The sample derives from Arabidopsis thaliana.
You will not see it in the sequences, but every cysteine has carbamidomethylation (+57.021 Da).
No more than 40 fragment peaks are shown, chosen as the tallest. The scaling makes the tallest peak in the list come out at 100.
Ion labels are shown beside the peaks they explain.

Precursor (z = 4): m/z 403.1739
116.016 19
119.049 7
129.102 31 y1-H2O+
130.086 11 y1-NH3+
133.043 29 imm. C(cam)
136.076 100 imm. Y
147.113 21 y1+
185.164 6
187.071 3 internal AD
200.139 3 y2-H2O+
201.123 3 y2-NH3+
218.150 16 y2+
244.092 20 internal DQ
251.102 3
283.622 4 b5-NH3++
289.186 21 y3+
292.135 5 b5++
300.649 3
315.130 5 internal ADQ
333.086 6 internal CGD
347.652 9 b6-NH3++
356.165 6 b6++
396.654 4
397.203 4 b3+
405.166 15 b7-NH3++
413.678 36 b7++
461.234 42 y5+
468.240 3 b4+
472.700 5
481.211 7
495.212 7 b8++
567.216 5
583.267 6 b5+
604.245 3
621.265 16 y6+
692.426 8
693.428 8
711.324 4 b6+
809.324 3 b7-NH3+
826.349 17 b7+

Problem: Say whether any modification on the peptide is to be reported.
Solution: No reportable modification.

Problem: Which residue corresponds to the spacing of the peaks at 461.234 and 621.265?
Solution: It works out to 160.031, which fits cysteine (C) with carbamidomethylation (residue mass 160.031).

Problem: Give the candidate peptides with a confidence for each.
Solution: KMHADQDYCGDAAK (almost certain)